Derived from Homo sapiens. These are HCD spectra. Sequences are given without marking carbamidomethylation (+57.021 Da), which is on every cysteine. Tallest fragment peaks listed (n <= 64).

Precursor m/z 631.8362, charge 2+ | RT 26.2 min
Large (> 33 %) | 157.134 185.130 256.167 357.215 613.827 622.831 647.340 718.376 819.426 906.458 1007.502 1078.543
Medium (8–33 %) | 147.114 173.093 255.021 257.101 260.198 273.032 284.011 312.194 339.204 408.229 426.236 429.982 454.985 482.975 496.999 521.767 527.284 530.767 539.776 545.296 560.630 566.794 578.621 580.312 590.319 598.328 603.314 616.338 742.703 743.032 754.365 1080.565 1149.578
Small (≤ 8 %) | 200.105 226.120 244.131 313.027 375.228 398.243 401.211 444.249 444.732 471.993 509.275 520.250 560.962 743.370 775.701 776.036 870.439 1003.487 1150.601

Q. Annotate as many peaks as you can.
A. b2 at 185.130, y9 at 906.458, y6 at 647.340, precursor-H2O^2 at 622.831, y11 at 1078.543, y8 at 819.426, y7 at 718.376, y10 at 1007.502, a2 at 157.134, b3 at 256.167, b4 at 357.215, y11^2 at 539.776, y1 at 147.114, b5-H2O at 426.236, y2 at 260.198, b4-H2O at 339.204, y11-H2O^2 at 530.767, internal-AT at 173.093, b6-H2O at 527.284, y5 at 590.319, y12 at 1149.578, b7-H2O at 598.328, b6 at 545.296, b7 at 616.338, b10-H2O at 870.439, internal-AAT at 244.131, y3 at 375.228, internal-AAT-H2O at 226.120, y9-H2O^2 at 444.732, y8-H2O^2 at 401.211, b5 at 444.249

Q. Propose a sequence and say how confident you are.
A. LAATSTAGSQDIK
Chance of being right: 99%

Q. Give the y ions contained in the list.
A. y1, y2, y3, y5, y6, y7, y8, y9, y10, y11 and y12.